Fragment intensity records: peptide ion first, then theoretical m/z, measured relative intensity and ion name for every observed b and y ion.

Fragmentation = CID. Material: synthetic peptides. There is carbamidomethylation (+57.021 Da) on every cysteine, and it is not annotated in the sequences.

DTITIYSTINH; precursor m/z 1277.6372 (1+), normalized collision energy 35
mz[383.204]=35 "y3"
mz[431.214]=81 "b4"
mz[484.251]=290 "y4"
mz[544.298]=186 "b5"
mz[571.283]=674 "y5"
mz[707.361]=627 "b6"
mz[734.347]=999 "y6"
mz[794.393]=163 "b7"
mz[847.431]=256 "y7"
mz[895.441]=186 "b8"
mz[948.479]=395 "y8"
mz[1008.525]=70 "b9"
mz[1061.563]=151 "y9"
mz[1122.568]=46 "b10"
mz[1162.610]=523 "y10"

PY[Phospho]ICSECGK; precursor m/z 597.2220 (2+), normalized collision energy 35
mz[204.134]=100 "y2"
mz[341.090]=799 "b2"
mz[364.165]=450 "y3"
mz[427.181]=30 "y7++"
mz[454.174]=420 "b3"
mz[493.208]=150 "y4"
mz[548.696]=340 "y8++"
mz[580.240]=549 "y5"
mz[614.204]=250 "b4"
mz[701.236]=90 "b5"
mz[740.270]=619 "y6"
mz[830.279]=210 "b6"
mz[853.354]=999 "y7"
mz[990.310]=100 "b7"
mz[1047.331]=90 "b8"
mz[1096.384]=190 "y8"

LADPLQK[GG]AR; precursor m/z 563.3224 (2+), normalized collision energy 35
mz[175.119]=30 "y1"
mz[185.128]=40 "b2"
mz[246.156]=60 "y2"
mz[300.155]=160 "b3"
mz[365.222]=40 "y5++"
mz[397.208]=20 "b4"
mz[413.748]=999 "y6++"
mz[440.748]=10 "b7++"
mz[471.262]=899 "y7++"
mz[476.267]=30 "b8++"
mz[488.294]=190 "y3"
mz[506.780]=360 "y8++"
mz[510.292]=40 "b5"
mz[616.353]=170 "y4"
mz[638.351]=70 "b6"
mz[729.437]=40 "y5"
mz[826.489]=400 "y6"
mz[880.489]=50 "b7"
mz[941.516]=110 "y7"
mz[951.526]=50 "b8"
mz[1012.553]=10 "y8"

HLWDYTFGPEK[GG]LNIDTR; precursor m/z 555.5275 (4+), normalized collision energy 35
mz[175.119]=10 "y1"
mz[219.118]=50 "b3++"
mz[251.150]=50 "b2"
mz[252.642]=30 "y4++"
mz[276.167]=210 "y2"
mz[309.664]=80 "y5++"
mz[358.164]=40 "b5++"
mz[366.206]=20 "y6++"
mz[368.200]=10 "y8+++"
mz[391.194]=430 "y3"
mz[400.551]=180 "y9+++"
mz[408.687]=400 "b6++"
mz[419.558]=190 "y10+++"
mz[437.230]=20 "b3"
mz[468.581]=290 "y11+++"
mz[482.222]=100 "b7++"
mz[487.275]=60 "y7++"
mz[496.902]=130 "b11+++"
mz[502.263]=220 "y12+++"
mz[504.278]=260 "y4"
mz[510.732]=380 "b8++"
mz[534.596]=90 "b12+++"
mz[572.611]=100 "b13+++"
mz[594.960]=30 "y14+++"
mz[600.323]=619 "y9++"
mz[610.305]=270 "b14+++"
mz[618.321]=240 "y5"
mz[623.780]=30 "b10++"
mz[628.833]=509 "y10++"
mz[648.648]=20 "b15+++"
mz[656.987]=20 "y15+++"
mz[682.330]=60 "b16+++"
mz[694.681]=130 "y16+++"
mz[702.367]=999 "y11++"
mz[715.320]=330 "b5"
mz[731.405]=20 "y6"
mz[744.849]=170 "b11++"
mz[752.891]=70 "y12++"
mz[801.391]=160 "b12++"
mz[816.367]=220 "b6"
mz[858.412]=460 "b13++"
mz[963.436]=70 "b7"
mz[1020.457]=40 "b8"

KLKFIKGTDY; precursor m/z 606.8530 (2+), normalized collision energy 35
mz[182.081]=20 "y1"
mz[242.186]=140 "b2"
mz[297.108]=100 "y2"
mz[370.281]=120 "b3"
mz[379.768]=20 "b6++"
mz[398.156]=10 "y3"
mz[408.279]=20 "b7++"
mz[455.177]=50 "y4"
mz[458.803]=90 "b8++"
mz[486.263]=140 "y8++"
mz[516.316]=999 "b9++"
mz[517.350]=490 "b4"
mz[542.805]=150 "y9++"
mz[583.272]=280 "y5"
mz[630.434]=190 "b5"
mz[696.356]=240 "y6"
mz[758.529]=220 "b6"
mz[815.550]=40 "b7"
mz[843.425]=480 "y7"
mz[916.598]=70 "b8"
mz[971.520]=490 "y8"
mz[1031.625]=40 "b9"
mz[1084.604]=310 "y9"

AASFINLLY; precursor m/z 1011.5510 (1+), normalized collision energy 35
mz[490.266]=30 "b5"
mz[522.292]=20 "y4"
mz[604.309]=60 "b6"
mz[635.376]=20 "y5"
mz[717.393]=390 "b7"
mz[830.477]=999 "b8"
mz[869.477]=20 "y7"

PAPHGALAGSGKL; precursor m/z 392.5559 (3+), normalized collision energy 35
mz[132.102]=40 "y1"
mz[169.097]=90 "b2"
mz[202.629]=160 "y4++"
mz[231.140]=230 "y5++"
mz[260.197]=30 "y2"
mz[266.150]=639 "b3"
mz[317.218]=60 "y3"
mz[322.679]=999 "b7++"
mz[358.198]=500 "b8++"
mz[358.719]=280 "y8++"
mz[386.709]=60 "b9++"
mz[403.209]=80 "b4"
mz[404.250]=120 "y4"
mz[430.225]=80 "b10++"
mz[455.759]=90 "y10++"
mz[458.735]=80 "b11++"
mz[460.230]=30 "b5"
mz[461.272]=889 "y5"
mz[504.285]=280 "y11++"
mz[522.783]=350 "b12++"
mz[531.267]=300 "b6"
mz[532.309]=799 "y6"
mz[539.804]=100 "y12++"
mz[644.352]=120 "b7"
mz[645.393]=220 "y7"
mz[715.389]=30 "b8"
mz[716.430]=40 "y8"
mz[772.410]=10 "b9"
mz[773.452]=70 "y9"
mz[916.464]=20 "b11"

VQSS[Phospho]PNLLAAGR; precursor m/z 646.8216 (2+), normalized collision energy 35
mz[228.134]=250 "b2"
mz[232.140]=130 "y2"
mz[300.695]=20 "y6++"
mz[303.178]=200 "y3"
mz[315.166]=60 "b3"
mz[357.716]=10 "y7++"
mz[374.215]=380 "y4"
mz[406.243]=40 "y8++"
mz[482.165]=70 "b4"
mz[487.299]=270 "y5"
mz[489.742]=10 "y9++"
mz[533.258]=110 "y10++"
mz[579.217]=50 "b5"
mz[597.287]=999 "y11++"
mz[600.383]=80 "y6"
mz[693.260]=20 "b6"
mz[806.344]=40 "b7"
mz[811.478]=360 "y8"
mz[919.428]=60 "b8"
mz[978.477]=110 "y9"
mz[990.466]=50 "b9"
mz[1061.503]=50 "b10"
mz[1065.509]=659 "y10"
mz[1118.524]=20 "b11"